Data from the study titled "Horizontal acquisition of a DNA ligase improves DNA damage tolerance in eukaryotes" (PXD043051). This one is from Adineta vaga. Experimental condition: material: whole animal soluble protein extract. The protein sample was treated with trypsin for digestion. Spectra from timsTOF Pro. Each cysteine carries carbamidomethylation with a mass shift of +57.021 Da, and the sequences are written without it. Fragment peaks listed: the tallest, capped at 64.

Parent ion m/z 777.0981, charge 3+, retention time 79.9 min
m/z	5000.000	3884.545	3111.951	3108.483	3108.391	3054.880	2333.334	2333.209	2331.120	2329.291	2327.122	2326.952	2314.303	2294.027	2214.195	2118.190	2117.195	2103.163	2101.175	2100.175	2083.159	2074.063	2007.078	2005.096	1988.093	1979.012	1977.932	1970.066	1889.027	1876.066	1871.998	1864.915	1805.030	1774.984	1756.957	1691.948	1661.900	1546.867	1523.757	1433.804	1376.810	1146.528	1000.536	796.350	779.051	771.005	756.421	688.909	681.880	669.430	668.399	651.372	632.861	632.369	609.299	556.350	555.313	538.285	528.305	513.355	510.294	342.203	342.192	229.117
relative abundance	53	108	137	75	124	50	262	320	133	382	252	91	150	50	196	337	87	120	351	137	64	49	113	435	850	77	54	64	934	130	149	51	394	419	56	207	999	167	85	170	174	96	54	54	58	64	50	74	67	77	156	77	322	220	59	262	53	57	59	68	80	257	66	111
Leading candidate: LDIVNIDLAQNHNSILPALQK, high, 99%
Mods: none | Theoretical neutral mass: 2328.2801 Da | Precursor mass error: -3.3 ppm | Share of listed intensity explained: 48% | Protein: Thioester reductase (TE) domain-containing protein (EDS130_LOCUS41608, A0A815RXK7)
Interpreted peaks:
| m/z | ion |
|---|---|
| 1661.900 | y15 |
| 1889.027 | y17 |
| 1988.093 | y18 |
| 1774.984 | y16 |
| 2329.291 | precursor |
| 2101.175 | y19 |
| 556.350 | y5 |
| 342.203 | b3 |
| 1546.867 | y14 |
| 668.399 | b6 |
| 1871.998 | y17-NH3 |
| 229.117 | b2 |
| 651.372 | b6-NH3 |
| 669.430 | y6 |
| 681.880 | y12++ |
| 2083.159 | y19-H2O |
| 1970.066 | y18-H2O |
| 538.285 | b5-NH3 |
| 555.313 | b5 |